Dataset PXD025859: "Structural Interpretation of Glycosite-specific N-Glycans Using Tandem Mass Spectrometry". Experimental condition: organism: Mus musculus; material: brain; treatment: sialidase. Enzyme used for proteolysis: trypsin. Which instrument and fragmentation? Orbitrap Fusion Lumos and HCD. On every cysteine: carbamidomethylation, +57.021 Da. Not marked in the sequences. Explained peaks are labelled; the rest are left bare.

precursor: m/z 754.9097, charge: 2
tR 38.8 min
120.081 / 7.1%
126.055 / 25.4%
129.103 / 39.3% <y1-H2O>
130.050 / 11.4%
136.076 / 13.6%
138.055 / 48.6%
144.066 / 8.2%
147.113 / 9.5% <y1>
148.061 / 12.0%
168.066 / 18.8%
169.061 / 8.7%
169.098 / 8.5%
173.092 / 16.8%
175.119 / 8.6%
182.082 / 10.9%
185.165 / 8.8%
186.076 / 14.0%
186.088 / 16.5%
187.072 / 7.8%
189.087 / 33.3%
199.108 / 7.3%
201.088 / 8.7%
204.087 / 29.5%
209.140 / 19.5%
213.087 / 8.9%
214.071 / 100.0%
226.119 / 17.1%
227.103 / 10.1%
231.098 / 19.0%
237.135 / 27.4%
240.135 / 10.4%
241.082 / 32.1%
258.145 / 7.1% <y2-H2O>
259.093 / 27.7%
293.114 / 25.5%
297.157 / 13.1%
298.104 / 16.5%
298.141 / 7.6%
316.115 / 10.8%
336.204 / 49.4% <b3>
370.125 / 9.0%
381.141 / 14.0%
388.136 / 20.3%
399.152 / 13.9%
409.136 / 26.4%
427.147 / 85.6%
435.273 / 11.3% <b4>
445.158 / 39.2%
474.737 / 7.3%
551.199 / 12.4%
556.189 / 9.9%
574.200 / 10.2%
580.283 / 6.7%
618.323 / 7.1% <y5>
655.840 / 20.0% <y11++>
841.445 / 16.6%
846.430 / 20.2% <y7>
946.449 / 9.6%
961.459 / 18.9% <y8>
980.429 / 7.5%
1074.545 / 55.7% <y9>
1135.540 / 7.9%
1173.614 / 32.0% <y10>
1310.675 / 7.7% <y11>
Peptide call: VVHVIDIDRGEEK
Chance of being right: 99%
Modified residues: none | Molecular formula: C65H109N19O22 | Precursor error: +3.6 ppm | Share of listed intensity explained: 22% | Observed mass: 1507.805 Da | Cleavage: one end was not made by the enzyme | Residues the ladder does not order: I7-D8, R9-E12